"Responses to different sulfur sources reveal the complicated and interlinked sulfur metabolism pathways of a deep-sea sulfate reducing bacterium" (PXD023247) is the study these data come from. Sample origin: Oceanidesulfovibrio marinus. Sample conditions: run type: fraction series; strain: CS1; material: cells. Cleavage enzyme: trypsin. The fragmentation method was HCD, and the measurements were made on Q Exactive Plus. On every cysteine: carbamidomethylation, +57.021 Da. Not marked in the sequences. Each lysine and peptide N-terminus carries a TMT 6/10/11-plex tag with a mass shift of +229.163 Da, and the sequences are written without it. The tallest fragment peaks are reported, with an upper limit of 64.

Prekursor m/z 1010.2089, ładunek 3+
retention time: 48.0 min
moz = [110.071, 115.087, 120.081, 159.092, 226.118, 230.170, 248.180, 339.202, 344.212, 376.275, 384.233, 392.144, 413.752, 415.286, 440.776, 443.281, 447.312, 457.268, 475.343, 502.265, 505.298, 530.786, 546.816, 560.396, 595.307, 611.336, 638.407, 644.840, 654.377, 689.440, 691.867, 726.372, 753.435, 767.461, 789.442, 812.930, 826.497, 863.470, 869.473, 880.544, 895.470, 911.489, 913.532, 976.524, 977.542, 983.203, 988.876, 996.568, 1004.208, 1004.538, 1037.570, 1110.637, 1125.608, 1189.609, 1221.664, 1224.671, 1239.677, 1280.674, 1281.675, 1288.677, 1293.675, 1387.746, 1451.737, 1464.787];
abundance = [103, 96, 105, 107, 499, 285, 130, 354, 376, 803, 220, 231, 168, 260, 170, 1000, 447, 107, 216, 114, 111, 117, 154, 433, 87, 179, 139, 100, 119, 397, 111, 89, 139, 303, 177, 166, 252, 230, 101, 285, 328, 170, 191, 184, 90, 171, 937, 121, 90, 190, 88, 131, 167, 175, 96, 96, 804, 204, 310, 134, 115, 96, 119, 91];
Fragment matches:
ion	m/z
y1 +K	376.275
y2 +A	447.312
y3 +L	560.396
y4 +E	689.440
y5 +H	826.497
y5(2+)	413.752
y6 +S	913.532
y6(2+)	457.268
y7(2+) +M[+15.9949]	530.786
y8 +E	1189.609
y8(2+)	595.307
y9 +V	1288.677
y9(2+)	644.840
y10 +Y	1451.737
y10(2+)	726.372
y13(2+) +PQL	895.470
y20(2+)	1293.675
b1 +N	344.212
b2 +V	443.281
b4 +PN	654.377
b5 +L	767.461
b6 +L	880.544
b8 +ET	1110.637
b9 +E	1239.677
b11 +PQ	1464.787
y7-CH4SO	996.568
y8-CH4SO	1125.608
y9-CH4SO	1224.671
y10-CH4SO	1387.746
y13-CH4SO(2+)	863.470
b9-H2O	1221.664
a2	415.286
precursor-CH4SO(3+)	988.876
precursor-H2O(3+)	1004.208
precursor-NH3(3+)	1004.538
internal PQ	226.118
internal PQL	339.202
internal PQLY	502.265
imm. H	110.071
whole tag	230.170
ID: NVPNLLETEPQLYVEM[+15.9949]SHELAK (prob. 0.99)
Elemental formula: C129[13C]8H220N30[15N]2O42S | Calculated mass: 3027.5993 Da | Precursor error: +1.8 ppm | Cleavages seen: 18 of 21 | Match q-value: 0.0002 | Organism: Oceanidesulfovibrio marinus | Precursor neutral mass: 3027.605 Da | Residues the ladder does not order: P3-N4, E7-T8, P10-Q11